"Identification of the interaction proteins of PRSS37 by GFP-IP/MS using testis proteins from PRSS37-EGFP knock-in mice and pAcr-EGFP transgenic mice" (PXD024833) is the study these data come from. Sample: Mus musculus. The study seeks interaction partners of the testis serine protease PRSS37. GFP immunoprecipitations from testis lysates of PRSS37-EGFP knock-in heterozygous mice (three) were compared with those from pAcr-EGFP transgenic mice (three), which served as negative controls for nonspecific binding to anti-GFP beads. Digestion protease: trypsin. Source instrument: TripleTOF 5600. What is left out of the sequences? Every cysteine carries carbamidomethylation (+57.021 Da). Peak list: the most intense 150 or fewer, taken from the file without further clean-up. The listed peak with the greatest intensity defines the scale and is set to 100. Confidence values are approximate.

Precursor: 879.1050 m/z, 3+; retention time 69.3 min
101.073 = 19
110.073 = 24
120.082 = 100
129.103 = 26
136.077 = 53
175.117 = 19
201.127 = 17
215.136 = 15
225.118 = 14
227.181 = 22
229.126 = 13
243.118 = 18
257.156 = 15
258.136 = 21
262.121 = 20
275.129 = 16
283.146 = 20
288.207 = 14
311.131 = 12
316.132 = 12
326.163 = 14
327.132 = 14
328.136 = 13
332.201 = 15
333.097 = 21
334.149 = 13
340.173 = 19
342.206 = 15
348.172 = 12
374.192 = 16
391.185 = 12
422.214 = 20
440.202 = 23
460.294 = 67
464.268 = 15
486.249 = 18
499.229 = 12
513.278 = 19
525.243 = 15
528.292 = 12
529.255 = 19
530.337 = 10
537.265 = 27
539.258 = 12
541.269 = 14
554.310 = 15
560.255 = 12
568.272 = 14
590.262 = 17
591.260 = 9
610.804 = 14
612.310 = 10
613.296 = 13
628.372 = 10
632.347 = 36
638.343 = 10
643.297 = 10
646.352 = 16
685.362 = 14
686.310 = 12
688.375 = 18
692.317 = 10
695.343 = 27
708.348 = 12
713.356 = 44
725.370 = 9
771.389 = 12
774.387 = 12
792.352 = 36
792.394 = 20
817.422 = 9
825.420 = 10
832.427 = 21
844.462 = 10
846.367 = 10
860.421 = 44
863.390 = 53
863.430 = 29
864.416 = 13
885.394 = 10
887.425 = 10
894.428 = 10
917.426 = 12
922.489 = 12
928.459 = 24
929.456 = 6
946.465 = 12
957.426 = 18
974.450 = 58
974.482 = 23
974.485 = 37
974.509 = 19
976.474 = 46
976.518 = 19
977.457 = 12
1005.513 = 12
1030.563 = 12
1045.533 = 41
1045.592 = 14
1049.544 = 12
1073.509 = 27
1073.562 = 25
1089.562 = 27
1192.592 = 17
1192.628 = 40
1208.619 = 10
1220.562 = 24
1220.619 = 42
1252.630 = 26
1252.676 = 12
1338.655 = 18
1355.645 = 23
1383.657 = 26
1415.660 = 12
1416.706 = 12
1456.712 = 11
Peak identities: 120.082 immonium F, 460.294 y4, 136.077 immonium Y, 863.390 y8, 976.474 y9, 713.356 b7, 860.421 b8, 1220.619 b11, 792.352 y7, 632.347 y6, 1089.562 y10, 695.343 b7-H2O, 537.265 b10²⁺, 1383.657 b12, 1252.630 y11, 974.482 b9, 832.427 a8, 175.117 y1, 513.278 a5, 957.426 b9-NH3, 288.207 y2, 610.804 b11²⁺, 685.362 a7, 541.269 b5, 946.465 a9, 708.348 y12²⁺, 922.489 b16²⁺, 348.172 b7-H2O²⁺, 612.310 b6, 846.367 y8-NH3
Top hit: RPASEATFNVFYYLLACGDATLR (prob. 0.99)
Theoretical neutral mass: 2634.2901 Da
Error: +1.2 ppm
Share of listed intensity explained: 38%
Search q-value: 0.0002
Neutral mass: 2634.293 Da
Residues whose order the peaks leave open: R1-E5, G18-D19, A20-T21